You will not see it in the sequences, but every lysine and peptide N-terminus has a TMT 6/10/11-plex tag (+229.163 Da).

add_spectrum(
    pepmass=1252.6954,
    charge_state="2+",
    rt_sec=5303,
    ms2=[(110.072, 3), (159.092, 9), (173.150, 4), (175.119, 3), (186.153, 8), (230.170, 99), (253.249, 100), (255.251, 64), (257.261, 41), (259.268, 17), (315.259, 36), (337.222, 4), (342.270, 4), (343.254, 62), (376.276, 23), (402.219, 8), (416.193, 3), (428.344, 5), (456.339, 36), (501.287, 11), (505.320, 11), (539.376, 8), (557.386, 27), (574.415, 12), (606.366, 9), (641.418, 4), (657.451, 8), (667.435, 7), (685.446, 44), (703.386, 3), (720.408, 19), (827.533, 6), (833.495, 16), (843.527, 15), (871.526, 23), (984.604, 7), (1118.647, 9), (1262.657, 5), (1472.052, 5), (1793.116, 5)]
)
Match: IITQWIGTEDWVLNTEK - 99%
PTMs: only the fixed ones; Chemical formula: C110[13C]8H184N24[15N]2O33; Bonds covered: 12 of 16; Protein match: Alpha-1,4 glucan phosphorylase (KIW84_011729, A0A9D5BFS4); Position in protein: 658-674; Neutral mass: 2503.376 Da; Order taken from the database: G7-D10, W11-V12
Annotated peaks: {"159.09": "imm(W)", "230.17": "intact tag", "315.26": "a1", "343.25": "b1", "376.28": "y1", "416.19": "int(TQW)", "428.34": "a2", "456.34": "b2", "505.32": "y2", "539.38": "b3-H2O", "557.39": "b3", "606.37": "y3", "657.45": "a4", "667.44": "b4-H2O", "685.45": "b4", "703.39": "y4-NH3", "720.41": "y4", "833.50": "y5", "843.53": "a5", "871.53": "b5", "984.60": "b6", "1118.65": "y7"}

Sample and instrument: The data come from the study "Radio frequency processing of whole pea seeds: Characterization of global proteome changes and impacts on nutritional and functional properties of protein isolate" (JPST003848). Organism: Lathyrus oleraceus subsp. oleraceus. Sample conditions: material: seed protein isolate. Digestion protease: trypsin. Data acquired on Q Exactive.